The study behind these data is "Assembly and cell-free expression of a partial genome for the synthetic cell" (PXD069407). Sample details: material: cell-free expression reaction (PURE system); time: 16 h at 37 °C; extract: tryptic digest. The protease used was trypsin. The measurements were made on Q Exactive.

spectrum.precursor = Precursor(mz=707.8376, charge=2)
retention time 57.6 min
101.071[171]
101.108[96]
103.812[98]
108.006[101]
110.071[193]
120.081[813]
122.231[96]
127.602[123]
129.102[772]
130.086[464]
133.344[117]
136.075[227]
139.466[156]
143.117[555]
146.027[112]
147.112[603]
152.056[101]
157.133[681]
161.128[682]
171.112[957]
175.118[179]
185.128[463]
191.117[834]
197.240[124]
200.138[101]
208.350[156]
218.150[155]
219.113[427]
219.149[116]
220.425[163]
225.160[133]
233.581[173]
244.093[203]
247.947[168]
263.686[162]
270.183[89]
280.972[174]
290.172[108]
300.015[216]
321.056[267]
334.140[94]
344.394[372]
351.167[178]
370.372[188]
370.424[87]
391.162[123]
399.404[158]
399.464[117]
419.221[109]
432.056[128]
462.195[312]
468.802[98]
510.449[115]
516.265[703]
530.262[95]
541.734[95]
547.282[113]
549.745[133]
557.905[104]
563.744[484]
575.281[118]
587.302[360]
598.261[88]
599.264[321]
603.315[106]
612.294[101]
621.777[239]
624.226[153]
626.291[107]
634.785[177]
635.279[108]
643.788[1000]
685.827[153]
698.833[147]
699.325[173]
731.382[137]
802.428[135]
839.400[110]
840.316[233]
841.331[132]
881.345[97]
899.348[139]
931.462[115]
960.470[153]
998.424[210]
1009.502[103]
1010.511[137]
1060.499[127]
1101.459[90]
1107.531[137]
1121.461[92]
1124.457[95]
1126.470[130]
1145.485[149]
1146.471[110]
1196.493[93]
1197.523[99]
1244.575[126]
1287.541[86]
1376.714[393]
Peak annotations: none made
Assignment: no reliable match